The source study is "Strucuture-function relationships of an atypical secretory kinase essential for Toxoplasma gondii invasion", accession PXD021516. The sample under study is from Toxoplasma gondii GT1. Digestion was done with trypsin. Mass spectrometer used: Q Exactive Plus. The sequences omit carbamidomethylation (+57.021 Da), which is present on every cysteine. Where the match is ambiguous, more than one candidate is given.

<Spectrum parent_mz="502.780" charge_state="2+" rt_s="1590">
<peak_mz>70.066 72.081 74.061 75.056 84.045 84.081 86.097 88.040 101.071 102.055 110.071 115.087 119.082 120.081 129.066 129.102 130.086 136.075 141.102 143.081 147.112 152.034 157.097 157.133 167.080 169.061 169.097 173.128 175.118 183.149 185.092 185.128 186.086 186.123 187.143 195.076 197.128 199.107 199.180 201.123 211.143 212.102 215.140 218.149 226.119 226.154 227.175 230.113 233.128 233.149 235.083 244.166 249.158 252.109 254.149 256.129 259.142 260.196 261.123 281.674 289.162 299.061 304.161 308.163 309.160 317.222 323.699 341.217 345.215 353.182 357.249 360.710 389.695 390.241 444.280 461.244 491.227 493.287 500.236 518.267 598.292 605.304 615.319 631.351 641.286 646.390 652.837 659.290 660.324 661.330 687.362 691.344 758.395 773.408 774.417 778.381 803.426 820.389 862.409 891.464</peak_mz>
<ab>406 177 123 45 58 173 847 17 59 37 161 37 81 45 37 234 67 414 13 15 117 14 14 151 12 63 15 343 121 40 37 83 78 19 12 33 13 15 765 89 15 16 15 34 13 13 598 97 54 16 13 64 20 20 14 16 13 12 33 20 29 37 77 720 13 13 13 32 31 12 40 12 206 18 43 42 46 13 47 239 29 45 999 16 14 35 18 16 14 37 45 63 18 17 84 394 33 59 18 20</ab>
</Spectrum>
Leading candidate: IIYPGGQTR
Probability correct: 99%
PTMs: none | Chemical formula: C45H73N13O13 | Explained intensity: 65% | Source protein: Putative 26S proteasome regulatory subunit 7 (TGGT1_277500, S7WFK2) | Location: 113-121 | Measured neutral mass: 1003.545 Da | Stretches of unproven order: G6-T8
Identified fragments: 175.118 (y1), 461.244 (y4), 518.267 (y5), 615.319 (y6), 308.163 (y6++), 778.381 (y7), 389.695 (y7++), 891.464 (y8), 227.175 (b2), 390.241 (b3), 259.142 (y2-NH3), 598.292 (y6-NH3), 199.180 (a2), 186.086 (internal GQ), 212.102 (internal PGG), 230.113 (internal QT), 233.128 (internal YP-CO), 261.123 (internal YP), 70.066 (imm P), 74.061 (imm T), 84.045 (imm Q-NH3), 86.097 (imm L/I), 101.071 (imm Q), 136.075 (imm Y)